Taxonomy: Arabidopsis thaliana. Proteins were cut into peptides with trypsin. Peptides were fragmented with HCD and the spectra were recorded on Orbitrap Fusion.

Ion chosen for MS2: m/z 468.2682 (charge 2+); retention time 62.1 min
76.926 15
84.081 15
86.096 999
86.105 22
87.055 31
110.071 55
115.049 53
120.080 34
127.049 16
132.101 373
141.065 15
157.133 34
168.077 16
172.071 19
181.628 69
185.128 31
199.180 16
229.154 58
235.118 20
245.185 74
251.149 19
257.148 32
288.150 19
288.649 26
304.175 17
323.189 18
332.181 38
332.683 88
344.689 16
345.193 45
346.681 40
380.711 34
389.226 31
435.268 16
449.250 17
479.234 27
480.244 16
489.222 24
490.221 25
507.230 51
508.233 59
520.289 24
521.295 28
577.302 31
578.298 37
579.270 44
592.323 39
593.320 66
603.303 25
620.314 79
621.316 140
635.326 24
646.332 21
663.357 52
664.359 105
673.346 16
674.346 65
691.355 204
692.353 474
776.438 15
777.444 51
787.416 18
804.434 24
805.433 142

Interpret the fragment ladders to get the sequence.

The precursor at m/z 468.2682, charge 2+, has a neutral mass of 934.522 Da.

b series read N-terminus first; origin at a proton (1.007):
b 115.049: +114.042 = possibly N, or G + G
b 172.071: +57.022 = G
b 507.230: +335.159 = an open gap
b 620.314: +113.084 = L/I
b 691.355: +71.041 = A
b 804.434: +113.079 = L/I
Going from the last b ion to the whole peptide (MH+ minus water): 113.08 = L/I

Putting the steps together: [gap 114.042]G[gap 335.159]LALL. This is not a full sequence. I and L are not distinguished.

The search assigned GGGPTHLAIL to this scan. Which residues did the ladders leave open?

114.042 = GG (calculated 114.043)
335.159 = PTH (calculated 335.159)
The peptide's calculated mass is 934.524 Da.

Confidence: very strong, 99%
Matched peaks:
132.101,y(1) +L
245.185,y(2) +I
115.049,b(2) +GG
172.071,b(3) +G
507.230,b(6) +PTH
620.314,b(7) +L
691.355,b(8) +A
804.434,b(9) +I
489.222,b(6)-H2O
673.346,b(8)-H2O
87.055,a(2)
479.234,a(6)
592.323,a(7)
663.357,a(8)
776.438,a(9)
157.133,internal-LA-CO
185.128,internal-LA
251.149,internal-HL
435.268,internal-HLAI
449.250,internal-PTHL
520.289,internal-PTHLA
86.096,L/I immonium
110.071,H immonium